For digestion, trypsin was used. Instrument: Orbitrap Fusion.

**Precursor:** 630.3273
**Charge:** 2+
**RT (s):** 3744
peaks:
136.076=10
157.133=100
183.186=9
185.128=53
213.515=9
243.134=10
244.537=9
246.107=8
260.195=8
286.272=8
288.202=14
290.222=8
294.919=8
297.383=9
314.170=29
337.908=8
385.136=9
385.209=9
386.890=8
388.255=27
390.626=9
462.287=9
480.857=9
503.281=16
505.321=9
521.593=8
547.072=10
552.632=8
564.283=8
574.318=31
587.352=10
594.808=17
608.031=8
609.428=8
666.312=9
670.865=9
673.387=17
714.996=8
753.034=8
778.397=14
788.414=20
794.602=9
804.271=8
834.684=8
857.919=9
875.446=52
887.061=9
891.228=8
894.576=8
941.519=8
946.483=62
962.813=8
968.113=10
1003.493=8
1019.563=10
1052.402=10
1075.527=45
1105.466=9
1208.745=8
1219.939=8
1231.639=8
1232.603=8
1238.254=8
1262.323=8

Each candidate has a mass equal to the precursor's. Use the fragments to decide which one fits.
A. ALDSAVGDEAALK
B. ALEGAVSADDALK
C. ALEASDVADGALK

Answer: C, ALEASDVADGALK. Series b and y, matched ions: 4 for A, 6 for B and 13 for C.

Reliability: 99%
Fragment assignments: 157.133 a2 | 185.128 b2 | 243.134 internal LE | 260.195 y2 | 314.170 b3 | 385.209 b4 | 388.255 y4 | 503.281 y5 | 574.318 y6 | 594.808 y12 2+ | 673.387 y7 | 788.414 y8 | 875.446 y9 | 946.483 y10 | 1075.527 y11